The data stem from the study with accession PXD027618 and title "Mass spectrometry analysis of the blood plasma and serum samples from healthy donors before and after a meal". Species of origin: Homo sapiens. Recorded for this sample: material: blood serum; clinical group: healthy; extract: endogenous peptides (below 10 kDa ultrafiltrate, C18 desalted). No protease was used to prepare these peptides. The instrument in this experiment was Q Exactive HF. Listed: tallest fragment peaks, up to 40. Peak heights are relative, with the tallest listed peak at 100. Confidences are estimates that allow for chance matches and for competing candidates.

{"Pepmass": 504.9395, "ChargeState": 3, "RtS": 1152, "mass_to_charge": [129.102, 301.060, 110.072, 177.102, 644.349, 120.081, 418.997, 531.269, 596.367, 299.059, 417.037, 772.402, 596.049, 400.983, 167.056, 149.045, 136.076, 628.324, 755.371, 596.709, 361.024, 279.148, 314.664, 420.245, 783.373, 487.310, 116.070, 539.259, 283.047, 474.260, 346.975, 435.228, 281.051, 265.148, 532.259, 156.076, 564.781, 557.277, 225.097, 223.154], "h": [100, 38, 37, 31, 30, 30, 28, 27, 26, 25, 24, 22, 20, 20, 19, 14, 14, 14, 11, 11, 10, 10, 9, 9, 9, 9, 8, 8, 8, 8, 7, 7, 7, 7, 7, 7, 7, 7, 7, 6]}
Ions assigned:
531.269 → y4
644.349 → y5 +L
772.402 → y6 +Q
557.277 → b5
279.148 → b5++
628.324 → b6 +A
314.664 → b6++
435.228 → b8++ +LQ
755.371 → y6-NH3
539.259 → b5-H2O
177.102 → a2
110.072 → imm H
120.081 → imm F
Leading candidate: GFKSHALQLNNRQ
Confidence: highly likely
Modified residues: none; Precursor error: +0.6 ppm; Explained intensity: 35%; Measured neutral mass: 1511.797 Da; Order not fixed by the main ion series: G1-H5, N10-Q13